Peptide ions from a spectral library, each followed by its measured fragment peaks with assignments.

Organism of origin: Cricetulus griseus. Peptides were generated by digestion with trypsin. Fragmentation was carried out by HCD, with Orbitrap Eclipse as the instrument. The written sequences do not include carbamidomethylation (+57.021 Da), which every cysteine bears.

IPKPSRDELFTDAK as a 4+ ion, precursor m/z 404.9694
157.097	18	?
175.118	6	?
199.072	4	?
201.122	25	y2-NH3
211.145	6	b2
212.145	5	?
218.149	19	y2
226.153	9	?
256.073	4	?
326.169	8	?
326.668	14	?
333.174	8	y3
395.706	6	?
396.688	4	?
397.282	4	?
434.222	7	y4
436.228	11	?
437.229	21	?
448.256	11	?
462.252	13	b8^2
518.792	8	b9^2
519.291	10	b9^2 M+1
549.278	5	?
551.254	29	?
552.257	76	?
553.259	91	?
581.288	6	y5
583.413	6	?
585.265	5	?
593.380	6	?
594.377	8	?
630.806	5	y11-H2O^2
639.815	29	y11^2
651.326	9	?
652.326	30	?
662.378	5	?
708.346	26	?
709.350	100	?
1061.491	6	?
1085.346	5	?
Certainty: confident